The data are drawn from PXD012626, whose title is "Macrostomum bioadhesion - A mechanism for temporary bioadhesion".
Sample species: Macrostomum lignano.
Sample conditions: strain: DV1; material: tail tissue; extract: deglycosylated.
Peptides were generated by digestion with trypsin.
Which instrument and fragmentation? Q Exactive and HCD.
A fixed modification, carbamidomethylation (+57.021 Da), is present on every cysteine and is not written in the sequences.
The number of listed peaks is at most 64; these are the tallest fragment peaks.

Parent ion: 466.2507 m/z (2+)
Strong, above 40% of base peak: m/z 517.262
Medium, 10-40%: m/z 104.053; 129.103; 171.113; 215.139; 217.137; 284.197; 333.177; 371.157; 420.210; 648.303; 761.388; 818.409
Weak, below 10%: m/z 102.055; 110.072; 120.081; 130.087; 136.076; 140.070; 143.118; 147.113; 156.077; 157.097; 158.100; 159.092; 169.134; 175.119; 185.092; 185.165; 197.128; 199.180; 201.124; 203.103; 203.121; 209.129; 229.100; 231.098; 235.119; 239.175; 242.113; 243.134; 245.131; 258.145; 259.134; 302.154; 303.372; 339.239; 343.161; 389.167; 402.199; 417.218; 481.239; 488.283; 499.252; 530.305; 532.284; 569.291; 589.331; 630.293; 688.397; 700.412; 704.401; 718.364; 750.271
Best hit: LGLMPSGEK
Conf.: 99%
Error: +2.6 ppm | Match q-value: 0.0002 | Protein match: Calmodulin (A0A1I8J5Z2) | Organism: Macrostomum lignano | Measured neutral mass: 930.487 Da
Fragment annotation:
* 147.113 = y1 +K
* 333.177 = y3 +GE
* 420.210 = y4 +S
* 517.262 = y5 +P
* 259.134 = y5^2+
* 648.303 = y6 +M
* 761.388 = y7 +L
* 818.409 = y8 +G
* 171.113 = b2 +LG
* 284.197 = b3 +L
* 129.103 = y1-H2O
* 130.087 = y1-NH3
* 258.145 = y2-H2O
* 402.199 = y4-H2O
* 499.252 = y5-H2O
* 630.293 = y6-H2O
* 143.118 = a2
* 157.097 = internal-PS-CO
* 185.092 = internal-PS
* 217.137 = internal-LM-CO
* 229.100 = internal-MP
* 242.113 = internal-PSG
* 245.131 = internal-LM
* 302.154 = internal-GLM
* 371.157 = internal-PSGE
* 102.055 = Imm-E
* 104.053 = Imm-M